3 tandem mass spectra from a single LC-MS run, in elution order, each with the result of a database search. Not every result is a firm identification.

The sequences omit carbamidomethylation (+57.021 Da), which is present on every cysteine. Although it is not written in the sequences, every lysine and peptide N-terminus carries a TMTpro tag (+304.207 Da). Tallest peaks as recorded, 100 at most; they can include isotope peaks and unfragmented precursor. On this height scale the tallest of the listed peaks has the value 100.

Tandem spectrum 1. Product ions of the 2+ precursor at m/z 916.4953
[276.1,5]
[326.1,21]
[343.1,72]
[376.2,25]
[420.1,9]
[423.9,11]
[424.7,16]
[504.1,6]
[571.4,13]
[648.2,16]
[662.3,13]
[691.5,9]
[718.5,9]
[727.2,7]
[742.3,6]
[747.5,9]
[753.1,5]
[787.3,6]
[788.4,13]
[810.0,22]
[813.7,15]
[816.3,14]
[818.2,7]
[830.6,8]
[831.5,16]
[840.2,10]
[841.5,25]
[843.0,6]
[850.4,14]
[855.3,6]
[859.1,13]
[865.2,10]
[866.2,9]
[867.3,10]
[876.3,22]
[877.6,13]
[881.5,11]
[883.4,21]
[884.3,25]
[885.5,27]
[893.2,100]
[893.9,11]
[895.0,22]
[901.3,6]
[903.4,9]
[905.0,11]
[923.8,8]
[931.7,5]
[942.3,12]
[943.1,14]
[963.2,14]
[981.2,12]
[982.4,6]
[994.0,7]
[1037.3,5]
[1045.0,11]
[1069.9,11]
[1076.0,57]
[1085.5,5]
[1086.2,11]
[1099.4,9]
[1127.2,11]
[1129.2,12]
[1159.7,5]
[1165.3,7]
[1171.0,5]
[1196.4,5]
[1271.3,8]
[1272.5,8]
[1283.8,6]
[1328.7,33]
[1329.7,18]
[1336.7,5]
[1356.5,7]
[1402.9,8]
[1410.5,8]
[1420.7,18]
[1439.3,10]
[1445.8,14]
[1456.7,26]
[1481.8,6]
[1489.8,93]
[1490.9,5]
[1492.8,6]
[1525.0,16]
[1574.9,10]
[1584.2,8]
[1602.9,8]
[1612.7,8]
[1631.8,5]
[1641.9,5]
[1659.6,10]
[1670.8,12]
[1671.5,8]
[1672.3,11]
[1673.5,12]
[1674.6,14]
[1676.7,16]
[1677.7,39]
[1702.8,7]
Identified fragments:
y3: 343.1
y8: 901.3
y10: 1085.5
y13: 1328.7
y14: 1456.7
b1: 376.2
b4: 648.2
b5: 747.5
b7: 931.7
b12: 1489.8
y8-H2O: 883.4
y8-NH3: 884.3
y13 13C: 1329.7
b12 13C: 1490.9
Top hit: AQGSVALSVT(fo)QDPAR
Confidence: tentative
Close rivals: AQGSVALS(fo)VTQDPAR, tentative
The doubt is over which residue is modified.
Taxon: Mus musculus

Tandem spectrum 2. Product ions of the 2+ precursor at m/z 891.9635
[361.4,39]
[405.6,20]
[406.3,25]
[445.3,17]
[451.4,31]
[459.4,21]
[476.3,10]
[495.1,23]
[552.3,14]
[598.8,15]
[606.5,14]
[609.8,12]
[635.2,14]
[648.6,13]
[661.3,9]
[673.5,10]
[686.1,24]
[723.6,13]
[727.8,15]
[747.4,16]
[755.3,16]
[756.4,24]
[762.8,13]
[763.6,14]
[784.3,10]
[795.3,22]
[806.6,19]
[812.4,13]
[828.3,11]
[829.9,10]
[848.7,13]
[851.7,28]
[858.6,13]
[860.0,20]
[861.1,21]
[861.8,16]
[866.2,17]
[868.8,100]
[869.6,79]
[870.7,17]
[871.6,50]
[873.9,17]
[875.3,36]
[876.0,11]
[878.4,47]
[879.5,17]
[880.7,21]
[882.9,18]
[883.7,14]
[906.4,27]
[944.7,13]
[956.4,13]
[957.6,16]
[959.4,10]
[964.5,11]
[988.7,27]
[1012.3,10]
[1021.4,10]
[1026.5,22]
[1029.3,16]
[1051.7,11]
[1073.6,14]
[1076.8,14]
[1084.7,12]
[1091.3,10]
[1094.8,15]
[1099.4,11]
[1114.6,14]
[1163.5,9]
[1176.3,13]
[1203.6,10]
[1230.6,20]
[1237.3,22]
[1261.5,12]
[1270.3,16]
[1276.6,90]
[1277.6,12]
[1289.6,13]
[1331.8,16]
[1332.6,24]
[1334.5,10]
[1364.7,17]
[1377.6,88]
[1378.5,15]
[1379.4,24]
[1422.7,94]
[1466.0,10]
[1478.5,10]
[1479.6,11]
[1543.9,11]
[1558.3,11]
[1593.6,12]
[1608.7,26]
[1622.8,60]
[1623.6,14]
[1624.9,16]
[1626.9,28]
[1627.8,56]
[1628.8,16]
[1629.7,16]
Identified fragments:
y4: 476.3
y7: 795.3
y8: 866.2
y12: 1276.6
y13: 1377.6
b1: 406.3
b11: 1422.7
b10-H2O: 1289.6
precursor-H2O++: 882.9
y12 13C: 1277.6
y13 13C: 1378.5
Top hit: TTPS(fo)VVAFTADGER
Confidence: leaning

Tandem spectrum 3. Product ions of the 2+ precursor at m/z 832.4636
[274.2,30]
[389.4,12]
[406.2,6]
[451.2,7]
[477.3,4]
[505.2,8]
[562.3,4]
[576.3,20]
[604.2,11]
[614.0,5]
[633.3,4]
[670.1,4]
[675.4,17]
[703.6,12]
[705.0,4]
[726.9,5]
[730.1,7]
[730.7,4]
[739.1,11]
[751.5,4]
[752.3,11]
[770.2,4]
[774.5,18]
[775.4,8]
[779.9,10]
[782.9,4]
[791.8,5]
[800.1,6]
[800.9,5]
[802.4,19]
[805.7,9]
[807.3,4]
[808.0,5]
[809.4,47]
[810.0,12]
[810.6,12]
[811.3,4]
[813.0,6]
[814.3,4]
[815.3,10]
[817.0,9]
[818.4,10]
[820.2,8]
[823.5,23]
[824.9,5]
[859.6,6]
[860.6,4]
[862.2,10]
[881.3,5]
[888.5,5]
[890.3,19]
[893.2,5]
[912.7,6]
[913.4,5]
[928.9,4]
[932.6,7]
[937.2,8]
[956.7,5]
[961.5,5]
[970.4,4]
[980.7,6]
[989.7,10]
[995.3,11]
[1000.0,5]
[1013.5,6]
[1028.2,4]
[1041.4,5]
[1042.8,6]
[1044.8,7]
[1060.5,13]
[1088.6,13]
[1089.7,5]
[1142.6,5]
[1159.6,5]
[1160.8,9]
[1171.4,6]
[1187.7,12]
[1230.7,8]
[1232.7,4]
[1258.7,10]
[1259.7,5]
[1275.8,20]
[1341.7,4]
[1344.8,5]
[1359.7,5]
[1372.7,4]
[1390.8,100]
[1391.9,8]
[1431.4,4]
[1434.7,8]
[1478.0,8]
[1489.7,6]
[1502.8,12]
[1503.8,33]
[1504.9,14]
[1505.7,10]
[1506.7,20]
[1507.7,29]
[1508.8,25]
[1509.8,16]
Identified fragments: none
Top hit: no confident match

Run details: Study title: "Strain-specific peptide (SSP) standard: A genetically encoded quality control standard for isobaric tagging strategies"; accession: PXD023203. The sample analysed here came from Mus musculus. Sample conditions: material: liver; mixed channels: liver from 8 mouse strains (129S1/SvImJ, A/J, C57BL/6J, CAST/EiJ, NOD/ShiLtJ, NZO/HlLtJ, PWK/PhJ, WSB/EiJ). Enzyme: trypsin. Instrument: Orbitrap Eclipse; fragmentation: CID. Fragment m/z values are accurate only to about 0.5.